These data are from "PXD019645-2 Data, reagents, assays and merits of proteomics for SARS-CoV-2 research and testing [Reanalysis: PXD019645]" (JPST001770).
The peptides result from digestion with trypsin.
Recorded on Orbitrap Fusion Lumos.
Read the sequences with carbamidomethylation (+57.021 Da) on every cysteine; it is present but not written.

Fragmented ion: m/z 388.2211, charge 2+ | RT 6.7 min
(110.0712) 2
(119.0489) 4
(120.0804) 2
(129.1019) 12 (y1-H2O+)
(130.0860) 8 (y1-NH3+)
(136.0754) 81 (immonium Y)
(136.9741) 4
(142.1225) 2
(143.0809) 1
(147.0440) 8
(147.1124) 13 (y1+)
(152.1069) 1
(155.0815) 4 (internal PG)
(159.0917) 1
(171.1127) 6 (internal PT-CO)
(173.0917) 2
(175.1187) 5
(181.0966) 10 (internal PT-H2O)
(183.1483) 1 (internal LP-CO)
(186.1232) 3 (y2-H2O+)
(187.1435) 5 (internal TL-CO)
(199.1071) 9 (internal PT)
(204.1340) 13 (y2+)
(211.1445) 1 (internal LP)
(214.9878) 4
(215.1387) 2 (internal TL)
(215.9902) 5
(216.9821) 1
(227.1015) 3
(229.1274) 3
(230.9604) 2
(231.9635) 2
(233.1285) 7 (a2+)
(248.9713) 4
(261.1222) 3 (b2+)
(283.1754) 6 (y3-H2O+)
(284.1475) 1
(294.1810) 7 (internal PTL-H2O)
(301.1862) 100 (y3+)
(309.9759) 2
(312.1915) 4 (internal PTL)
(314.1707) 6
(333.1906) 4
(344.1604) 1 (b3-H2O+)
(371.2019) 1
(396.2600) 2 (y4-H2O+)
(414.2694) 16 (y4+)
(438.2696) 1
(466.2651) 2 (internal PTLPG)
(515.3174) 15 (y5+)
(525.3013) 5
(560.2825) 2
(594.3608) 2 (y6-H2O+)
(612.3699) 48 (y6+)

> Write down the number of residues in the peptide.
A total of 7 residues.

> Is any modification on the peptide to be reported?
None to report.

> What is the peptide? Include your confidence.
1. YPTLPGK (99%)

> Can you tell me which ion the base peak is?
The ion observed at m/z 301.1862 is y3+. It represents the last 3 residues (PGK), charge 1+.

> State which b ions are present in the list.
b2.

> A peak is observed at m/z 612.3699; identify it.
You are looking at y6+ at m/z 612.3699, which corresponds to the last 6 residues (PTLPGK), charge 1+.

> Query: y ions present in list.
y1, y2, y3, y4, y5 and y6.